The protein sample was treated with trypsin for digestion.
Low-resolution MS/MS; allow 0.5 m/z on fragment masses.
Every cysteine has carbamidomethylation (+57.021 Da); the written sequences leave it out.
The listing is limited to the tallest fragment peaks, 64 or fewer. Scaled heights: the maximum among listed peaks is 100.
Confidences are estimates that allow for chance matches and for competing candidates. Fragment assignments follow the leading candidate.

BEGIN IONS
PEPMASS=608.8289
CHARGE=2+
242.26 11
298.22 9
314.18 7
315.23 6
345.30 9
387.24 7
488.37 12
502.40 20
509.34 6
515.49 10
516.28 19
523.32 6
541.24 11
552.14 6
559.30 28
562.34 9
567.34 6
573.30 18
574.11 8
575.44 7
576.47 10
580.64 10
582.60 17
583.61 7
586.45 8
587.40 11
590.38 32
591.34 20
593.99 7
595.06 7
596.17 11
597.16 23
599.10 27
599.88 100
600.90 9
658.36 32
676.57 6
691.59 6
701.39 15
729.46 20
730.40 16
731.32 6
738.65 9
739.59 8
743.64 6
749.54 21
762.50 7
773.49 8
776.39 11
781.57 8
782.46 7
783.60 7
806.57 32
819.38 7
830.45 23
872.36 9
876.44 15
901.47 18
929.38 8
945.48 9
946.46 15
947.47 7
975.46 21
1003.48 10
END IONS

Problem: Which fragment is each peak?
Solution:
* 345.30 = y3
* 658.36 = y6
* 729.46 = y7
* 830.45 = y8
* 901.47 = y9
* 387.24 = b4
* 488.37 = b5
* 773.49 = b8
* 872.36 = b9
* 929.38 = b10
* 298.22 = b3-H2O
* 541.24 = b6-H2O
* 559.30 = y5 or b6
* 599.88 = prec-H2O 2+

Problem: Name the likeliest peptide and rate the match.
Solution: DTVATAVDVGLR, 99%

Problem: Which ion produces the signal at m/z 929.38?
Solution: Identity of m/z 929.38: b10 - the first 10 residues (DTVATAVDVG), charge 1+.